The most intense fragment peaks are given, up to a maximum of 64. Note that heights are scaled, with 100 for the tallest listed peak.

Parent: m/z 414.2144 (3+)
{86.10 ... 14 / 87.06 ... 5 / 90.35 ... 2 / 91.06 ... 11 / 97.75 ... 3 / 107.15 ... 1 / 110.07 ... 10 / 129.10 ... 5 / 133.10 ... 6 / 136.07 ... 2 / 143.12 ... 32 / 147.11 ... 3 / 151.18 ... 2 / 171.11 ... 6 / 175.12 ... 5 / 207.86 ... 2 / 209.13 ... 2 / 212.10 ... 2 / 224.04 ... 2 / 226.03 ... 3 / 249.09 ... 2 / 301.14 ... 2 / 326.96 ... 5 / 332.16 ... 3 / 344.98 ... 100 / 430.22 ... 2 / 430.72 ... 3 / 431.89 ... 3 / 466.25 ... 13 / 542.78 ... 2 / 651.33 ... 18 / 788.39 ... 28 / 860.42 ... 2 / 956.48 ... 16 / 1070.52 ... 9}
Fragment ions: 175.12 -> y1, 466.25 -> y4, 651.33 -> y6, 788.39 -> y7, 430.22 -> y8^2, 956.48 -> y9, 1070.52 -> y10, 171.11 -> b2, 143.12 -> a2, 212.10 -> int. NP, 86.10 -> imm L/I, 87.06 -> imm N, 110.07 -> imm H
Proposed sequence: GLNPAHGQPGHR
Conf.: fairly confident, 90%
Lower-ranked matches: GINPAHGQPGHR [doubtful, 5%]
Modifications: none | Precursor error: -0.6 ppm | Share of listed intensity explained: 49% | Bond coverage: 7 of 11 | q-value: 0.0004 | Order not fixed by the main ion series: G1-L2, G7-Q8, P9-H11

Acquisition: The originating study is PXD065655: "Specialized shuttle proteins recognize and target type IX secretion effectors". Taxon: Flavobacterium johnsoniae. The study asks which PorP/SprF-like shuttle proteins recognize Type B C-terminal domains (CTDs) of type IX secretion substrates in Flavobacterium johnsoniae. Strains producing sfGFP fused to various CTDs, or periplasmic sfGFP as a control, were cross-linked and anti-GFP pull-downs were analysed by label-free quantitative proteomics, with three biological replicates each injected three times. Protein cleavage by trypsin. The instrument in this experiment was Q Exactive Plus. Where isotope peaks gave a fragment's charge, it was converted to its singly charged m/z.